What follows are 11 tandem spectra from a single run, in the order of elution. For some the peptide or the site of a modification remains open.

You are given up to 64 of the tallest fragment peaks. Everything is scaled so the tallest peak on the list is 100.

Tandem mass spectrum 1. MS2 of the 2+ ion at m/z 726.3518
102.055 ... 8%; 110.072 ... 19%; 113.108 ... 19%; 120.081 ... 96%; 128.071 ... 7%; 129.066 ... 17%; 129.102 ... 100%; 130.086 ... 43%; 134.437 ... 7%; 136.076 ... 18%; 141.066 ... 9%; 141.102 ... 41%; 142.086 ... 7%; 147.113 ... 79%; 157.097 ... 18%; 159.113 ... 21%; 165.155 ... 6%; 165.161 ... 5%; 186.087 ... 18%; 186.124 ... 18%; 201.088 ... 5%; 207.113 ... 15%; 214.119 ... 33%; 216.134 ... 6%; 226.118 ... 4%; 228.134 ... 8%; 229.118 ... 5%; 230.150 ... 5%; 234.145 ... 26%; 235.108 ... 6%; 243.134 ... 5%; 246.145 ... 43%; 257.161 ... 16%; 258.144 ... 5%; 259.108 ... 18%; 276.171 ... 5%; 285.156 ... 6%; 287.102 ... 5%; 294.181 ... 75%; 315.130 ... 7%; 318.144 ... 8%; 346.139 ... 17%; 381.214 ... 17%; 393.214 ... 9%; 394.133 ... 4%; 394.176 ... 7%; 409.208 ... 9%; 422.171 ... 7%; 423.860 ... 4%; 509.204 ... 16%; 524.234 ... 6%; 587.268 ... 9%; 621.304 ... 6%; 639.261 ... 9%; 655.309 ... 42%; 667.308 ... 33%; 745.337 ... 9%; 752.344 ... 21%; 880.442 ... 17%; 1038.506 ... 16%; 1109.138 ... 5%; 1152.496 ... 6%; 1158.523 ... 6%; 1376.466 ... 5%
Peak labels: 102.055: Imm-E | 120.081: Imm-F | 129.066: GA internal | 129.102: a2 | 130.086: y1-NH3 | 147.113: y1 | 157.097: b2 | 186.087: GGA internal | 186.124: a3 | 201.088: AE internal | 214.119: b3 | 229.118: LD internal | 230.150: TK internal | 257.161: a4 | 276.171: y2-H2O | 285.156: b4 | 294.181: y2 | 315.130: GGAE internal | 409.208: y3 | 524.234: y4 | 639.261: y5 | 752.344: y6 | 880.442: y7 | 1038.506: y9 | 1158.523: b12
Match: VGGAEGTKLDDDFK, 99%
Elemental formula: C62H98N16O24
Explained intensity: 56%

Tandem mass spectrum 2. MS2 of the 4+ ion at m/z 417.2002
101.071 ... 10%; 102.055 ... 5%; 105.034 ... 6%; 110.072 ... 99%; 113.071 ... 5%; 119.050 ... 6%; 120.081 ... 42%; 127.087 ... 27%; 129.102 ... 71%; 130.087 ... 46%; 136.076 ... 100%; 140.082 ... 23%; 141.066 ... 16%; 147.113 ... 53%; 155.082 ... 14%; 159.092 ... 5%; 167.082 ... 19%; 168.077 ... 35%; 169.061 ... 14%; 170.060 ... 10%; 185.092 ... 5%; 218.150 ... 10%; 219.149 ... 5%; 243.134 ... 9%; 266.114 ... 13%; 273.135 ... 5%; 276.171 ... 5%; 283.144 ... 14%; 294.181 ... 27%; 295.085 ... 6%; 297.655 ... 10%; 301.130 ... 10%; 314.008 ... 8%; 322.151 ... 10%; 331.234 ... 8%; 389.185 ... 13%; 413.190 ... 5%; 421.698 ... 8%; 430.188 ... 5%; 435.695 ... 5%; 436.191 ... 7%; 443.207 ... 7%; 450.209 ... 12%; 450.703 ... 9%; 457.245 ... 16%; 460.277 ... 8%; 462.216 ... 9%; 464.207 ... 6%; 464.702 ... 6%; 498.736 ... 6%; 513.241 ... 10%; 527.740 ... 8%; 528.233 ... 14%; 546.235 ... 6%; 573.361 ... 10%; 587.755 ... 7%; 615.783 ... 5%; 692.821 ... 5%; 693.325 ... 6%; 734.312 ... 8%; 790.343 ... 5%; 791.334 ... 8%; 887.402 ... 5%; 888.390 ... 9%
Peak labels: 101.071: a1 | 110.072: Imm-H | 120.081: Imm-F | 127.087: GP-CO internal | 129.102: y1-H2O | 130.087: y1-NH3 | 136.076: Imm-Y | 147.113: y1 | 155.082: GP internal | 167.082: PS-H2O internal | 168.077: b2-H2O | 169.061: b2-NH3 | 185.092: PS internal | 266.114: b3-NH3 | 273.135: HY-CO internal | 276.171: y2-H2O | 294.181: y2 | 297.655: y4²⁺ | 301.130: HY internal | 322.151: b4-H2O | 389.185: b8-H2O²⁺ | 457.245: y3 | 513.241: y13³⁺ | 527.740: b10-H2O²⁺ | 528.233: b10-NH3²⁺
Match: QGPGPSRDYNHYFK, 90%
Elemental formula: C75H104N22O22
Explained intensity: 69%
Species: Mus musculus

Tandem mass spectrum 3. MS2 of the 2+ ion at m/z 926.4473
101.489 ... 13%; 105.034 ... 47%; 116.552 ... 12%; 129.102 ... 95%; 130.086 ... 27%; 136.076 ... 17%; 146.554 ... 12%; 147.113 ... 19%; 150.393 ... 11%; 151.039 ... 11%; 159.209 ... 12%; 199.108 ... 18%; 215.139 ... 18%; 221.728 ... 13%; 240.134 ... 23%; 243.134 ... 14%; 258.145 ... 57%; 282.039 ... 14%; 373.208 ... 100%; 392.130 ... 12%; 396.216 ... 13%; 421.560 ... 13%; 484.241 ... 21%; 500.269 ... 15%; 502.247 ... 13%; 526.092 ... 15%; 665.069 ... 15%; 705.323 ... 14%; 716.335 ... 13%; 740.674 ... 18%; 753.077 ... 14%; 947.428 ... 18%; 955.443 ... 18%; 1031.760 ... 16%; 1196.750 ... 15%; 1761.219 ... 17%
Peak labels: 129.102: y1-H2O | 130.086: y1-NH3 | 136.076: Imm-Y | 147.113: y1 | 240.134: b2-H2O | 258.145: b2 | 373.208: y3 | 484.241: y4-H2O | 500.269: b4 | 502.247: y4 | 947.428: y8
Match: KEIEELYTNTEEPEK, 90%
Elemental formula: C80H126N18O32
Explained intensity: 51%
Species: Mus musculus

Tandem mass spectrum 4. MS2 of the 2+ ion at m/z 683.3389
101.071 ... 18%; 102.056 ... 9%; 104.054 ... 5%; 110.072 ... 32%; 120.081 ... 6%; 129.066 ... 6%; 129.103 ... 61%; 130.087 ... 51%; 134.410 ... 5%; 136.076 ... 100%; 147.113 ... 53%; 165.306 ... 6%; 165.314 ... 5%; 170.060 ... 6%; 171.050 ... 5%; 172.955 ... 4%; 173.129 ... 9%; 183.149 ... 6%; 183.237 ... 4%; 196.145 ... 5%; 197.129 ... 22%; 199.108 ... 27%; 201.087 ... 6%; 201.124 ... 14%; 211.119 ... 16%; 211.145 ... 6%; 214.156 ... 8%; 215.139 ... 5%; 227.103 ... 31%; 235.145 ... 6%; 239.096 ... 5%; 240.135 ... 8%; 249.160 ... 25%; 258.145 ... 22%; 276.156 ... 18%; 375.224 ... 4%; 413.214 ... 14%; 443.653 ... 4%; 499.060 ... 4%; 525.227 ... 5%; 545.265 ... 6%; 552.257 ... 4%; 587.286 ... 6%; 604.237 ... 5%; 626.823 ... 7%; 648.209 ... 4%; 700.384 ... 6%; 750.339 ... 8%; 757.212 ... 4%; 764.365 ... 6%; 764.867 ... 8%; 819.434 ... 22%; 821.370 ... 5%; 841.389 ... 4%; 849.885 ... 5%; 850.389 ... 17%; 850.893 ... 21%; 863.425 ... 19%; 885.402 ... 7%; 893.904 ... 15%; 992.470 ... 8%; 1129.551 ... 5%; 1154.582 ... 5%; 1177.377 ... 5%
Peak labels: 102.056: Imm-E | 110.072: Imm-H | 129.103: y1-H2O | 130.087: y1-NH3 | 136.076: Imm-Y | 147.113: y1 | 173.129: LS-CO internal | 199.108: PE-CO internal | 201.124: LS internal | 227.103: PE internal | 249.160: a2 | 258.145: y2-H2O | 276.156: y2 | 413.214: y3 | 545.265: y9²⁺ | 750.339: y6 | 863.425: y7 | 992.470: y8
Match: LYPELSSYHEK, 99%
Elemental formula: C63H92N14O20
Explained intensity: 60%
Species: Mus musculus

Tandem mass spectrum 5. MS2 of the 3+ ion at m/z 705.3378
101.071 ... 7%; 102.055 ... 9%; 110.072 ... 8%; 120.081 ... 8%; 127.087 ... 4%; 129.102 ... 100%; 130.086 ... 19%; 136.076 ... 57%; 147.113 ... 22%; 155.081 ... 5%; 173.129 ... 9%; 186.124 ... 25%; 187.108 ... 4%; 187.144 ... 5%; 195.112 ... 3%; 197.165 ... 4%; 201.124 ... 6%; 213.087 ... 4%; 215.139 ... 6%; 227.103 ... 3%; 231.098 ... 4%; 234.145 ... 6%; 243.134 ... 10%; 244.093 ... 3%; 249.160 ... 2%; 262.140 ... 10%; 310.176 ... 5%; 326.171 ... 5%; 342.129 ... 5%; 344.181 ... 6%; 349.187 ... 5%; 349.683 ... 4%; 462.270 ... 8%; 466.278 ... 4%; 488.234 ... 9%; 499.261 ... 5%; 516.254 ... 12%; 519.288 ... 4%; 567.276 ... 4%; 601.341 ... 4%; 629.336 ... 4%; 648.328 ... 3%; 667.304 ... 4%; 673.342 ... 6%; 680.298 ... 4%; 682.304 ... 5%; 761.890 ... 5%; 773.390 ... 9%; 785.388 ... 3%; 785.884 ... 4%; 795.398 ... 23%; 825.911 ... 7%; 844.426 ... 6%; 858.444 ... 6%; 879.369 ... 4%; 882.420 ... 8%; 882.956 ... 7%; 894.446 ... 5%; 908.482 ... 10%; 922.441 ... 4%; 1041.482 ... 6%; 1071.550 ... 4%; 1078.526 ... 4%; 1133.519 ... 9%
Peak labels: 101.071: Imm-Q | 102.055: Imm-E | 129.102: y1-H2O | 130.086: y1-NH3 | 136.076: Imm-Y | 147.113: y1 | 310.176: y2 | 349.683: b7-H2O²⁺ | 516.254: b5 | 567.276: y4 | 601.341: a6 | 629.336: b6 | 682.304: y5 | 773.390: b8 | 844.426: b9 | 882.420: y7 | 1133.519: b12
Match: RTGSNISGASSDVSLDEQYK, 99%
Elemental formula: C86H140N26O36
Explained intensity: 49%
Species: Mus musculus
Apparently also in the isolation window: KTEQGPPSSEYIFERESK (3+), giving 234.145: y2 | 519.288: y4 | 648.328: y5 | 795.398: y6 | 908.482: y7 | 1041.482: b10 | 1071.550: y8

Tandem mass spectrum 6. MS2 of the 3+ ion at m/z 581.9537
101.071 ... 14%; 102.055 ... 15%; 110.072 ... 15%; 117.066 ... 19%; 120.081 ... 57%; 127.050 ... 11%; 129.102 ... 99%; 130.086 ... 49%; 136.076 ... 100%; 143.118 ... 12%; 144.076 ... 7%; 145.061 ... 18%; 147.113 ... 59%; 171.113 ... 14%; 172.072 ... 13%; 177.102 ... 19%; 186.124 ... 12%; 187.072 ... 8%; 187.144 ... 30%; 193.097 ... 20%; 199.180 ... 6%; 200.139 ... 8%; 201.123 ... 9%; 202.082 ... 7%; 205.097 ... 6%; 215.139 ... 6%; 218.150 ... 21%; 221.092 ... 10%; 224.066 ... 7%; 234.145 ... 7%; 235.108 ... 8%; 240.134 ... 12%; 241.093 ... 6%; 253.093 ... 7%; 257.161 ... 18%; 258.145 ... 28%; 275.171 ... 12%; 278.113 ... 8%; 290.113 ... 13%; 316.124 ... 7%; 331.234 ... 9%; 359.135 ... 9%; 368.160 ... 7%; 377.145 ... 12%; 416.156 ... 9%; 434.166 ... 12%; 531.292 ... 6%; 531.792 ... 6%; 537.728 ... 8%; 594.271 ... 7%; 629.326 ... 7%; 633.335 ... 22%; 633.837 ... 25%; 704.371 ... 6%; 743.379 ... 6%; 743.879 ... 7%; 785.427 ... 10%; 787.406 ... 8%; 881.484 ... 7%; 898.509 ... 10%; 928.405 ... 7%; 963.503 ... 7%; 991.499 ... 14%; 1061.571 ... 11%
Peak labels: 101.071: Imm-Q | 102.055: Imm-E | 117.066: a2 | 120.081: Imm-F | 127.050: b2-H2O | 129.102: y1-H2O | 130.086: y1-NH3 | 136.076: Imm-Y | 144.076: NG-CO internal | 145.061: b2 | 147.113: y1 | 172.072: NG internal | 177.102: GF-CO internal | 193.097: GY-CO internal | 202.082: SN internal | 205.097: GF internal | 221.092: GY internal | 241.093: b3-H2O | 257.161: y2-H2O | 258.145: y2-NH3 | 275.171: y2 | 278.113: GYG internal | 316.124: b4 | 368.160: YGF internal | 531.292: y9²⁺ | 531.792: y9²⁺ isotope | 629.326: y6 | 633.335: y11²⁺ | 633.837: y11²⁺ isotope | 743.379: y13²⁺ | 743.879: y13²⁺ isotope | 785.427: y7 | 881.484: y8-NH3 | 898.509: y8 | 1061.571: y9
Match: GSNGYGFYLRAGPEQK, 99%
Elemental formula: C78H114N22O24
Explained intensity: 70%
Species: Mus musculus

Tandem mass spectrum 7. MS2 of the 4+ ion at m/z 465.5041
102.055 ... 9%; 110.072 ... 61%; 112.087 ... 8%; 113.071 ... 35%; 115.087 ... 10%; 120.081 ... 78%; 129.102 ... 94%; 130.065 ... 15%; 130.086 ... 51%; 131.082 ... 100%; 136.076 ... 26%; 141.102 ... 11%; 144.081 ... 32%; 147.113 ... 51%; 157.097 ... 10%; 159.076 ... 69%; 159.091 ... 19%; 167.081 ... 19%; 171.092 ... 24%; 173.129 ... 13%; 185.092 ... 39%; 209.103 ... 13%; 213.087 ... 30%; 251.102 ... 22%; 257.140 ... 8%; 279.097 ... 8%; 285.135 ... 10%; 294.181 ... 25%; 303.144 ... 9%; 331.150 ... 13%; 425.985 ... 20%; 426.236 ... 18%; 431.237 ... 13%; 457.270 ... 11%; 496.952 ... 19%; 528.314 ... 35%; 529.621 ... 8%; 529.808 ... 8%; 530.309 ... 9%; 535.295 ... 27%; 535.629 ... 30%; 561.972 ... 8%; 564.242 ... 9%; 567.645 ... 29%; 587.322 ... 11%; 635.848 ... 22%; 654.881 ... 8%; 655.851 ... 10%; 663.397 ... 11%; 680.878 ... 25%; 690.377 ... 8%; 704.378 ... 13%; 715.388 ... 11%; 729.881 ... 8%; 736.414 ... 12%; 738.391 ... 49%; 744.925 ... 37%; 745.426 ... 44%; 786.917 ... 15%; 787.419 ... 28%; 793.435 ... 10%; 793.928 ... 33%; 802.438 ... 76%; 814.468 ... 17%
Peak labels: 102.055: Imm-E | 110.072: Imm-H | 112.087: Imm-R-NH3 | 120.081: Imm-F | 129.102: y1-H2O | 130.086: y1-NH3 | 131.082: a2 | 136.076: Imm-Y | 147.113: y1 | 157.097: SP-CO internal | 159.076: b2 | 167.081: SP-H2O internal | 185.092: SP internal | 213.087: PD internal | 251.102: DY-CO internal | 257.140: HF-CO internal | 279.097: DY internal | 285.135: HF internal | 294.181: y2 | 425.985: y13⁴⁺ | 426.236: y13⁴⁺ isotope | 431.237: y3 | 496.952: y11³⁺ | 535.295: y12³⁺ | 535.629: y12³⁺ isotope | 564.242: DYER internal | 567.645: y13³⁺ | 654.881: y10-NH3²⁺ | 663.397: y10²⁺ | 736.414: y11-NH3²⁺ | 744.925: y11²⁺ | 745.426: y11²⁺ isotope | 793.435: y12-H2O²⁺ | 793.928: y12-NH3²⁺ | 802.438: y12²⁺ | 814.468: y6
Match: ASPDYERIINLRHFK, 99%
Elemental formula: C84H131N25O23
Explained intensity: 71%

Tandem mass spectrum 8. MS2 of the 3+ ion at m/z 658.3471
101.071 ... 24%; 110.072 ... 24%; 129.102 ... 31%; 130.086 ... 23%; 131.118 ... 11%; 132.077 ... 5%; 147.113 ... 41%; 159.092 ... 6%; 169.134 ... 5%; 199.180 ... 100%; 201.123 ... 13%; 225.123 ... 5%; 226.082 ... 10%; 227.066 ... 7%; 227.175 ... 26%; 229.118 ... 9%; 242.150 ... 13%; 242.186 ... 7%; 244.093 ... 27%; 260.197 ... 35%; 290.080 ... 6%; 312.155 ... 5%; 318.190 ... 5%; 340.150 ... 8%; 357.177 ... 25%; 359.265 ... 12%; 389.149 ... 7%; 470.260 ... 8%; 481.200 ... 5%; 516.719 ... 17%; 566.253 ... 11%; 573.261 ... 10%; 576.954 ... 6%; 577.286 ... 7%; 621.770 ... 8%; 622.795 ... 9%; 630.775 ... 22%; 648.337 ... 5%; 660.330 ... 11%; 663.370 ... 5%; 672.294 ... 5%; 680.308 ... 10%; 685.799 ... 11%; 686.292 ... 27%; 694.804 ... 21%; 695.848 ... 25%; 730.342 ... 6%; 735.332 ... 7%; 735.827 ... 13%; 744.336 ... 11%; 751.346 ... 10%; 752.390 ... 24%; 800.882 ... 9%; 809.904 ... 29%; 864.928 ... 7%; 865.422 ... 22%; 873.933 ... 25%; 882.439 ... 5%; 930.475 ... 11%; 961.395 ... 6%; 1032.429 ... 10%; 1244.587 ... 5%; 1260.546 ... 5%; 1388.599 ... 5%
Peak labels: 101.071: Imm-Q | 110.072: Imm-H | 129.102: y1-H2O | 130.086: y1-NH3 | 147.113: y1 | 199.180: a2 | 201.123: DI-CO internal | 227.175: b2 | 229.118: DI internal | 242.150: LQ internal | 242.186: y2-H2O | 244.093: QD internal | 260.197: y2 | 290.080: C[+57.0215]E internal | 357.177: LQD internal | 359.265: y3 | 389.149: C[+57.0215]EV internal | 470.260: b4 | 648.337: y5 | 660.330: y11²⁺ | 695.848: y12²⁺ | 752.390: y13²⁺ | 809.904: y14²⁺ | 864.928: y15-H2O²⁺ | 873.933: y15²⁺ | 882.439: y7 | 930.475: y16²⁺
Match: ILQDIASGRHSFC[+57.0215]EVLK, 99%
Elemental formula: C86H141N25O26S
Explained intensity: 62%
Species: Mus musculus

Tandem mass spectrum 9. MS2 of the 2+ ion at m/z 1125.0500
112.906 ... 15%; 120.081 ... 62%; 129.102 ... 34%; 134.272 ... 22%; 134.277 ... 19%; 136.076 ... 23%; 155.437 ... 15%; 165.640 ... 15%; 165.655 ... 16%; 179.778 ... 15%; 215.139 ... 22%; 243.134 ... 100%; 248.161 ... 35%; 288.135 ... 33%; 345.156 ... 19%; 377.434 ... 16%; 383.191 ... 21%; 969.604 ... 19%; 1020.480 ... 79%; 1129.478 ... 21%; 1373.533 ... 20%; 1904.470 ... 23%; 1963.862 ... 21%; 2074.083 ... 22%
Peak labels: 120.081: Imm-F | 129.102: y1-H2O | 136.076: Imm-Y | 215.139: a2 | 243.134: b2 | 248.161: y2 | 1020.480: y10
Match: LEFSAFGVYSKPSGVSTEDTK, 60%

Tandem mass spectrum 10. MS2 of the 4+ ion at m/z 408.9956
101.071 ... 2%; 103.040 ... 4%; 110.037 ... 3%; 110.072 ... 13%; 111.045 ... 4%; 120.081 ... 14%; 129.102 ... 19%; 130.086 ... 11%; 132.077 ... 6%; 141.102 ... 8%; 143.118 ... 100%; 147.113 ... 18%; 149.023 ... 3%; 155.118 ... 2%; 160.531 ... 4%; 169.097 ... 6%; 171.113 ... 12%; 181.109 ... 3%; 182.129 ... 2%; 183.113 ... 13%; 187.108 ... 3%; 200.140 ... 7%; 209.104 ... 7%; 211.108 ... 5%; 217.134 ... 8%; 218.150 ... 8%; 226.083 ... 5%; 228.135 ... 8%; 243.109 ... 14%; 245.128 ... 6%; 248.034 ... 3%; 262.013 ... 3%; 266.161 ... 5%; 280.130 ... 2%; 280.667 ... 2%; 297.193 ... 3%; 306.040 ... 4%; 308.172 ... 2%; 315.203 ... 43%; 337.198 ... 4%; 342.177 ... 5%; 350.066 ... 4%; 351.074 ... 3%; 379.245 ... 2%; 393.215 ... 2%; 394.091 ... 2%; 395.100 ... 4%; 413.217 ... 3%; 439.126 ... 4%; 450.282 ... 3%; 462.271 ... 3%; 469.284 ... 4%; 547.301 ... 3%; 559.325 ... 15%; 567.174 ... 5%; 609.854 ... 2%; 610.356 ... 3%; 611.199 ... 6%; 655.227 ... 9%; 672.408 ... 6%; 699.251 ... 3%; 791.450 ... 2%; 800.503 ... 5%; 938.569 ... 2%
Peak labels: 101.071: Imm-Q | 110.072: Imm-H | 120.081: Imm-F | 129.102: y1-H2O | 130.086: y1-NH3 | 141.102: PA-CO internal | 143.118: a2 | 147.113: y1 | 169.097: PA internal | 171.113: b2 | 181.109: AH-CO internal | 200.140: y2-H2O | 209.104: AH internal | 217.134: PF-CO internal | 218.150: y2 | 228.135: LN internal | 243.109: NQ internal | 245.128: PF internal | 266.161: HK internal | 297.193: y3-H2O | 308.172: VAH internal | 315.203: y3 | 337.198: AHK internal | 342.177: NQV internal | 379.245: HKL internal | 413.217: NQVA internal | 450.282: AHKL internal | 462.271: y4 | 469.284: y8²⁺ | 559.325: y5 | 609.854: y11-NH3²⁺ | 610.356: y11-NH3²⁺ isotope | 672.408: y6 | 800.503: y7
Match: GILNQVAHKLPFPAK, 99%
Elemental formula: C77H125N21O18
Explained intensity: 76%
Species: Mus musculus

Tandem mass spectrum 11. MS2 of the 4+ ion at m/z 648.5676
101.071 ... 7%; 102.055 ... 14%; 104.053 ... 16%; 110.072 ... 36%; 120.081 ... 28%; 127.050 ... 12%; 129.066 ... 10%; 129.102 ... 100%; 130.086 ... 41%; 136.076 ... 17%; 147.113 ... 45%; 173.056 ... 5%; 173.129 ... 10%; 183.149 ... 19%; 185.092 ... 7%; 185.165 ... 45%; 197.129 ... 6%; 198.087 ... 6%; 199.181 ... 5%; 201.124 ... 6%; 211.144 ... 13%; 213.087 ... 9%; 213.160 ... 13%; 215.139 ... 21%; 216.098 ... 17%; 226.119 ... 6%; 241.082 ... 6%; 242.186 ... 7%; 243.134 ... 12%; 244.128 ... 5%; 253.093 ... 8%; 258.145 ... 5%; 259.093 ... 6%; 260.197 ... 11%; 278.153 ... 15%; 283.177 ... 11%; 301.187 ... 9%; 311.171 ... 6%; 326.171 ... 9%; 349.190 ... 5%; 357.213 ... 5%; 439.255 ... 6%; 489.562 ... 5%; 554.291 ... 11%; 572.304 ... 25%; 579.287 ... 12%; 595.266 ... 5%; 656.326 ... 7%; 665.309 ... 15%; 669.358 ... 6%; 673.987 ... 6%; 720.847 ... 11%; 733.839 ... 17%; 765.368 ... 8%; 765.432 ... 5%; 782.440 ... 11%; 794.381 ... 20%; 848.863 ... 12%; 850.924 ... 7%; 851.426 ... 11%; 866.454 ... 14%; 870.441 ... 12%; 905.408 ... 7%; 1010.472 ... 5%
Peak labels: 101.071: a2 | 104.053: Imm-M | 110.072: Imm-H | 120.081: Imm-F | 129.066: b2 | 129.102: y1-H2O | 130.086: y1-NH3 | 147.113: y1 | 173.056: GD internal | 173.129: SL-CO internal | 183.149: PL-CO internal | 185.092: DP-CO internal | 198.087: b3-H2O | 201.124: SL internal | 211.144: PL internal | 213.087: DP internal | 216.098: b3 | 242.186: LK internal | 244.128: KD internal | 253.093: DH internal | 258.145: GSL internal | 278.153: y2 | 311.171: b4-H2O | 326.171: DPL internal | 349.190: y3 | 357.213: LKD internal | 439.255: DPLL internal | 489.562: y12³⁺ | 554.291: b6-H2O | 572.304: b6 | 579.287: y9²⁺ | 665.309: y11²⁺ | 669.358: b7 | 673.987: y17³⁺ | 733.839: y12²⁺ | 782.440: b8 | 848.863: y14²⁺ | 905.408: y15²⁺ | 1010.472: y17²⁺
Match: AGSLKDPLLDDHGDFIRMC[+57.0215]TAMK, 99%
Elemental formula: C110H179N31O35S3
Explained intensity: 66%
Species: Mus musculus

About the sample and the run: Material from Mus musculus was analysed. Conditions of this sample: fraction: SAX fraction pH 3. The protease here was trypsin. Ion dissociation was performed by HCD.